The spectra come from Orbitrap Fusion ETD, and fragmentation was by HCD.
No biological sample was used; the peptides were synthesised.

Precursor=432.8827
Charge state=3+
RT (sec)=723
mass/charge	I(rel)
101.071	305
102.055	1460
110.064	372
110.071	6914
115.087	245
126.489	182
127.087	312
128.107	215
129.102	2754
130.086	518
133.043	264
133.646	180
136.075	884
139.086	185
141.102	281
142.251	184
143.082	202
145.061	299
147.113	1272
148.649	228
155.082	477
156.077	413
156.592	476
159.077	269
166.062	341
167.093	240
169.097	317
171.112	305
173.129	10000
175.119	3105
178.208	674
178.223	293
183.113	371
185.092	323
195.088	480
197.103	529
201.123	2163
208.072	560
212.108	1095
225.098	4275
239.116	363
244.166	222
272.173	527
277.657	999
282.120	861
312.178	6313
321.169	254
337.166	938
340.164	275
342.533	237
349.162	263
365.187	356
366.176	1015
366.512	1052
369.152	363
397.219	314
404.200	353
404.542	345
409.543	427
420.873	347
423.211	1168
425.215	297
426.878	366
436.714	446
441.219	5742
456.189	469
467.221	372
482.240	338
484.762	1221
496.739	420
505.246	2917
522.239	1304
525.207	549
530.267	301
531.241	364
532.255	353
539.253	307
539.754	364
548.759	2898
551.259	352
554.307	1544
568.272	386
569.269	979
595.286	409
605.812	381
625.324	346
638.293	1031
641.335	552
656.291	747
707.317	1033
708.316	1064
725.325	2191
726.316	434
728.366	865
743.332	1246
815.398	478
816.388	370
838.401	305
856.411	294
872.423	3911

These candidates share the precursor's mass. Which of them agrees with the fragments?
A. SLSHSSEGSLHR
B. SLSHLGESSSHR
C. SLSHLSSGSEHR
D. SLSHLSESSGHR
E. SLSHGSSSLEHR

SLSHGSSSLEHR, listed as E.

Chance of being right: 99%
Peak identities: 175.119 y1, 312.178 y2, 156.592 y2(2+), 441.219 y3, 554.307 y4, 277.657 y4(2+), 641.335 y5, 321.169 y5(2+), 728.366 y6, 815.398 y7, 872.423 y8, 436.714 y8(2+), 505.246 y9(2+), 337.166 y9(3+), 548.759 y10(2+), 366.176 y10(3+), 201.123 b2, 425.215 b4, 482.240 b5, 569.269 b6, 656.291 b7, 743.332 b8, 856.411 b9, 423.211 y3-H2O, 212.108 y3-H2O(2+), 539.754 y10-H2O(2+), 183.113 b2-H2O, 551.259 b6-H2O, 638.293 b7-H2O, 725.325 b8-H2O, 838.401 b9-H2O, 173.129 a2, 397.219 a4, 426.878 parent-H2O(3+), 145.061 int GS, 167.093 int HG-CO, 195.088 int HG, 197.103 int SH-CO, 225.098 int SH, 282.120 int SHG, 369.152 int SHGS, 467.221 int SLEH, 102.055 immonium E, 110.071 immonium H, 366.512 y10(3+)+i, 726.316 b8-H2O+i, 816.388 y7+i